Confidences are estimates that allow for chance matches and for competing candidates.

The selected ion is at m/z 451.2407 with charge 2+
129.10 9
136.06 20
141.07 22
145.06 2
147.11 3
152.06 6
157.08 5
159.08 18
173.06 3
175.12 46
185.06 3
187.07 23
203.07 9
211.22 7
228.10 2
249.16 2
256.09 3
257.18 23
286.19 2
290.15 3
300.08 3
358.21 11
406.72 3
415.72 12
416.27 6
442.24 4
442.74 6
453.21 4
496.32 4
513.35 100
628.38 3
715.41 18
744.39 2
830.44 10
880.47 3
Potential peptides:
  ADSDPLKR: 0.99
Mods: none
Theoretical neutral mass: 900.4665 Da
Share of listed intensity explained: 73%
Bond coverage: 5 of 7
Species: Brucella abortus
Order not shown by the fragments: P5-K7
Interpreted peaks: 159.08 a_2+ | 175.12 y_1+ | 185.06 DS-H2O internal | 187.07 b_2+ | 203.07 DS internal | 256.09 b_3-H2O+ | 257.18 y_4++ | 286.19 y_2-NH3+ | 358.21 y_6++ | 406.72 y_7-H2O++ | 415.72 y_7++ | 442.24 precursor-H2O++ | 496.32 y_4-NH3+ | 513.35 y_4+ | 628.38 y_5+ | 715.41 y_6+ | 830.44 y_7+

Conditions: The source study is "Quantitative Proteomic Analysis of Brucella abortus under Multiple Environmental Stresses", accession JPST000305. Sampled organism(s): Brucella abortus. Experimental condition: strain: 104-M; material: cells. enzyme=trypsin. What were the spectra measured on? Q Exactive.